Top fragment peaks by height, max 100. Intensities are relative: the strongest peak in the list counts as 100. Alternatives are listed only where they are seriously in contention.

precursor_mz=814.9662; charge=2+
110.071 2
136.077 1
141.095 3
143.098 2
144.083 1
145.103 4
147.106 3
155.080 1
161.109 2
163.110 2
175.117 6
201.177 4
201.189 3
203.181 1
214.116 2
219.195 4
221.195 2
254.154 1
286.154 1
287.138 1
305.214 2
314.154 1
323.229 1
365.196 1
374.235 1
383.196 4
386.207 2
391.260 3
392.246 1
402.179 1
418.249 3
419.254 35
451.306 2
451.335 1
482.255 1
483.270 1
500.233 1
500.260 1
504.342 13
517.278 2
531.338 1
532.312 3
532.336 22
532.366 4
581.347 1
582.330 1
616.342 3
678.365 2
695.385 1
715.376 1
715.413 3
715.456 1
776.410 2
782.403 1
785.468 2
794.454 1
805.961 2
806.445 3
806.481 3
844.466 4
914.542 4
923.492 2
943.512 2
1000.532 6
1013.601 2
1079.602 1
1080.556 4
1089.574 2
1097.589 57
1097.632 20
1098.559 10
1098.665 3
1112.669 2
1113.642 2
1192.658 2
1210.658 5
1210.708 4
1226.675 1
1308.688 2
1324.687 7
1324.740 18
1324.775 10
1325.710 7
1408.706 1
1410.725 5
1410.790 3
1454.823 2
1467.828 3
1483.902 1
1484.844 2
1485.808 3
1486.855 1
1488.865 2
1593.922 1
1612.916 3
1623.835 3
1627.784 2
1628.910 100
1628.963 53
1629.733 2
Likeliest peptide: [iTRAQ8plex]-NIPGVEVVNVER
Confidence in the match: near certain, 99%
Formula: C64[13C]7H121N20[15N]O22; Theoretical neutral mass: 1627.9200 Da; Precursor mass error: -1.3 ppm; Matched intensity: 35%; Protein: Large ribosomal subunit protein uL4 C-terminal domain-containing protein (Ahy_B02g059350, A0A445AGJ8); Organism: Arachis hypogaea; Measured neutral mass: 1627.918 Da
Explained peaks: 1097.589 is y10, 419.254 is b1, 532.336 is b2, 504.342 is a2, 175.117 is y1, 1000.532 is y9, 1210.658 is y11, 1080.556 is y10-NH3, 844.466 is y7, 914.542 is b6, 806.445 is precursor-NH3^2, 715.413 is y6, 616.342 is y5, 391.260 is a1, 305.214 is tag ion, 517.278 is y4, 1013.601 is b7, 943.512 is y8, 1454.823 is b11, 1192.658 is y11-H2O, 785.468 is b5, 386.207 is y3-NH3, 805.961 is precursor-H2O^2, 1112.669 is b8, 286.154 is y2-H2O, 1079.602 is y10-H2O, 287.138 is y2-NH3

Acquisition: Sample: Arachis hypogaea. Experimental condition: run type: fraction series; material: shell; extract: high-pH reversed-phase peptide fraction; itraq channels: mixed treatment conditions. Digested with trypsin. Acquisition was done on TripleTOF 5600.